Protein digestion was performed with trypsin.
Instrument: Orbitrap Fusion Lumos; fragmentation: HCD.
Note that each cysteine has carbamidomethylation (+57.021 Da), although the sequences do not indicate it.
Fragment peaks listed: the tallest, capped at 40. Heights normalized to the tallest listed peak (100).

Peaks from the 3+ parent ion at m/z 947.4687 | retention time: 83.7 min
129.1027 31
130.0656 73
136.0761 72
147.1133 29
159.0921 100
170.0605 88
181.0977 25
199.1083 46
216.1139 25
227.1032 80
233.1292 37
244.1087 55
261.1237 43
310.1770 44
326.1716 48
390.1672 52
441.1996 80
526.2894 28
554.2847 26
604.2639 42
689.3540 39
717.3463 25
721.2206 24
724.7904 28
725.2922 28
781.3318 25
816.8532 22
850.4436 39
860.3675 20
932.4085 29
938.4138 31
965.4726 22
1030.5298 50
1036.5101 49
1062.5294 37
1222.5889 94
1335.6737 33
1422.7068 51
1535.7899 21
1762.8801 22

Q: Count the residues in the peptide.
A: 25 residues in total.

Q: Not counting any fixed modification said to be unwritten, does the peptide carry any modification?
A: Yes. Modification entry: oxidation on M12.

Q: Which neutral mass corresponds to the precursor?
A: The m/z less the proton mass (1.00728), all multiplied by 3, is 2839.384 Da.

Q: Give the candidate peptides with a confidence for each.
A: YPEVDLPTVGSM(+15.99)LSIWADRPSAEYK (prob. 0.99)

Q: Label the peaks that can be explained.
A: {"y1-H2O": 129.1027, "immonium Y": 136.0761, "y1": 147.1133, "immonium W": 159.0921, "internal-PT-H2O": 181.0977, "internal-PT": 199.1083, "internal-PE": 227.1032, "a2": 233.1292, "b2": 261.1237, "y2": 310.1770, "internal-PEV": 326.1716, "b3": 390.1672, "internal-PEVD": 441.1996, "internal-PEVDL": 554.2847, "b5": 604.2639, "a6": 689.3540, "b6": 717.3463, "y7": 850.4436, "y8": 965.4726, "y19-CH4SO^2": 1030.5298, "y9": 1036.5101, "y19^2": 1062.5294, "y10": 1222.5889, "y11": 1335.6737, "y12": 1422.7068, "y13": 1535.7899, "y16-CH4SO": 1762.8801}

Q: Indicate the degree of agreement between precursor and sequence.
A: With a calculated m/z of 947.4652, the error comes to +3.7 ppm.